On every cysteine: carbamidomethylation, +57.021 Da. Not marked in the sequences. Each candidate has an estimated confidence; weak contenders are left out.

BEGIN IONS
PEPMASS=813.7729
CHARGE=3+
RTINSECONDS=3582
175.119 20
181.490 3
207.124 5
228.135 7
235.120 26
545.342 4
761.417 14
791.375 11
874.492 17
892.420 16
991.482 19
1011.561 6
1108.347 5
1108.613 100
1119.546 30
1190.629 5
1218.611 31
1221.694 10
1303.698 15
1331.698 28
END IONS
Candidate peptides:
1) RGEYLGDTVQVIPHITDEIKR 99%
Modified residues: none | Formula: C107H175N31O34 | Explained intensity: 92%
Labelled peaks:
- y1, 175.12
- y4, 545.34
- y6, 761.42
- y8, 1011.56
- y9, 1108.61
- y10, 1221.69
- b7, 791.38
- b8, 892.42
- b9, 991.48
- b10, 1119.55
- b11, 1218.61
- b12, 1331.70
- a12, 1303.70
- int PH-CO, 207.12
- int VQ, 228.14
- int PH, 235.12

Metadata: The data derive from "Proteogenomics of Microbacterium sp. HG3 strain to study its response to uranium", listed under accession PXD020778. Sample organism: Microbacterium sp. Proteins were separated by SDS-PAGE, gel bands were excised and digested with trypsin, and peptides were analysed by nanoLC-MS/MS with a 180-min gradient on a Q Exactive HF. Conditions of this sample: strain: HG3. Digestion protease: trypsin. Which instrument? Q Exactive HF.